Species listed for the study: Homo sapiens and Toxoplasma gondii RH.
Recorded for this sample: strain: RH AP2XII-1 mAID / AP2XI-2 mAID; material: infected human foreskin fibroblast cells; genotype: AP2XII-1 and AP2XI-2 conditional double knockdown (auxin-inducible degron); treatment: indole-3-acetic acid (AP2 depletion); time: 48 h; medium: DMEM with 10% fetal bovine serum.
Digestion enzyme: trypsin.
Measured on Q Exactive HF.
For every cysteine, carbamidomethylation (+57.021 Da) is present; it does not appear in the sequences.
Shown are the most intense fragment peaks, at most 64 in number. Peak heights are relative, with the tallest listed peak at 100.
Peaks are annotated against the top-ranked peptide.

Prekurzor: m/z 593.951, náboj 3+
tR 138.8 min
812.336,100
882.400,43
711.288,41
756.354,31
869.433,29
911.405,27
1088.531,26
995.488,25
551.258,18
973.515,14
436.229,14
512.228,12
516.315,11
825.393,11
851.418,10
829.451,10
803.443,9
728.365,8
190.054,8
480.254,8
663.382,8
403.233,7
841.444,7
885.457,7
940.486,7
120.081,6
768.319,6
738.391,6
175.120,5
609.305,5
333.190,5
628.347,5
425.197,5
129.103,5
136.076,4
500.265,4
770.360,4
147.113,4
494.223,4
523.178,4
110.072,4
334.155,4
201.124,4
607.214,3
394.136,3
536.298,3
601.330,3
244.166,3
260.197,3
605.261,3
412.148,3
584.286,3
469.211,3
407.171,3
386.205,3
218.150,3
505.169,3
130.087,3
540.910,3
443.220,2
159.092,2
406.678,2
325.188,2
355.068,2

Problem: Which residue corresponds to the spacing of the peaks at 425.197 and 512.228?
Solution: Gap of 87.031 observed, consistent with residue mass 87.032 for serine (S).

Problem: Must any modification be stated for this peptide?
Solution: None to report.

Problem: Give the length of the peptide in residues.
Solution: 15 residues.

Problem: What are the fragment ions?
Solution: 175.120 -> y1+ +R; 436.229 -> y3+ +NF; 551.258 -> y4+ +D; 711.288 -> y5+ +C; 812.336 -> y6+ +T; 406.678 -> y6++; 911.405 -> y7+ +V; 425.197 -> b4+; 512.228 -> b5+ +S; 756.354 -> b7+ +PF; 869.433 -> b8+ +L; 494.223 -> b5-H2O+; 851.418 -> b8-H2O+; 841.444 -> a8+; 201.124 -> internal-VT; 110.072 -> Imm-H; 120.081 -> Imm-F

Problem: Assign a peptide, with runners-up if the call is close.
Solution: MGVHSPFLVTCDNFR (confidence 0.99)

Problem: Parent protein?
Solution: Poly(A) RNA export protein, putative (BN1205_019780, B9PIC9, Toxoplasma gondii), residues 175 to 189.

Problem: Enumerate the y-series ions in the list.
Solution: y1, y3, y4, y5, y6 and y7.

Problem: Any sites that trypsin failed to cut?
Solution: There are none.